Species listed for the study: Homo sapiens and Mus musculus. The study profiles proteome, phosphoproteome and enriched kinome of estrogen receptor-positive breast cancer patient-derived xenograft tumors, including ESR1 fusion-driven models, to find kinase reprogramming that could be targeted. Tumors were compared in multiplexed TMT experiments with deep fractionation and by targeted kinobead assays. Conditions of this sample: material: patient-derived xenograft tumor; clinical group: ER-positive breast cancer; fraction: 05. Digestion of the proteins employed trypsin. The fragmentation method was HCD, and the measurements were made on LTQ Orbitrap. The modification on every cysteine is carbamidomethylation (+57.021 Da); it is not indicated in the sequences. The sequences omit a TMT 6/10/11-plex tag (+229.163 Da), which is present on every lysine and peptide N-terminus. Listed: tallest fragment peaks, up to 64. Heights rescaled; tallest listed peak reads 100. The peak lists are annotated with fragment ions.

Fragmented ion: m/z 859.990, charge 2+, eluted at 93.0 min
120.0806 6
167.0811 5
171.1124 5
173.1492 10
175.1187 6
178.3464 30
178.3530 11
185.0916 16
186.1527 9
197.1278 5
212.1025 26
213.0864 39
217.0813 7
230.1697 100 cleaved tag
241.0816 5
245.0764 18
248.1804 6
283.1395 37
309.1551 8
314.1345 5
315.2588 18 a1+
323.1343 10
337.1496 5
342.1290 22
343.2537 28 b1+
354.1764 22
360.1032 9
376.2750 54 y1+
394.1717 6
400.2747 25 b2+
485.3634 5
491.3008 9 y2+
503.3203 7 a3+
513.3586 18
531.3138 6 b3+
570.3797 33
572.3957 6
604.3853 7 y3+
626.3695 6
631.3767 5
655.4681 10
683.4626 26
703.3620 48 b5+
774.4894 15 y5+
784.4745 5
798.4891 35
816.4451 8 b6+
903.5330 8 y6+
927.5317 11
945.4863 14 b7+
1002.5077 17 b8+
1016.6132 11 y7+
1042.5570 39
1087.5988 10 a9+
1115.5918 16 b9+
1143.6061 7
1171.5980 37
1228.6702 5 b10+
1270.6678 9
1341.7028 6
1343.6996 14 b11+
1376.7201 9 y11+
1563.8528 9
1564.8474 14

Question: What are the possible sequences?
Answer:
#1 LGMGDIEGLIDK (99%)

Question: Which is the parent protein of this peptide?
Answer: Signal recognition particle subunit SRP54 (SRP54, P61011, Homo sapiens), residues 295 to 306; it is shared, with other genes numbering 2.